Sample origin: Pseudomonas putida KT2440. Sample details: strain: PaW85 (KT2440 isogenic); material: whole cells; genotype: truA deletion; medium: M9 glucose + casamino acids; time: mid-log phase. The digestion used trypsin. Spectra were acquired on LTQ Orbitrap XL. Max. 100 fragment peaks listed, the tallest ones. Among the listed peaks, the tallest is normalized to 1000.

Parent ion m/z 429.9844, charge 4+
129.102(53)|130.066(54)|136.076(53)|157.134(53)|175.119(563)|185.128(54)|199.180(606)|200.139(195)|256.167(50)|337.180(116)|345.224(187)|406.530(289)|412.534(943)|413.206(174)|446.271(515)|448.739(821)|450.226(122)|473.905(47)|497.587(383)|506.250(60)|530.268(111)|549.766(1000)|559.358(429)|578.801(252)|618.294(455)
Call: LLAALHSDAPQGPRDR - very high
Monoisotopic mass: 1715.9067 Da | Matched intensity: 71% | Cleavages seen: 8 of 15 | Taxon: Pseudomonas putida
Explained peaks: 157.134 -> internal LA-CO, 175.119 -> y1, 185.128 -> internal LA, 199.180 -> a2, 256.167 -> internal LAA, 412.534 -> y11 3+, 448.739 -> y8 2+, 450.226 -> y12 3+, 473.905 -> y13 3+, 497.587 -> y14 3+, 506.250 -> y9 2+, 549.766 -> y10 2+, 578.801 -> b12-H2O 2+, 618.294 -> y11 2+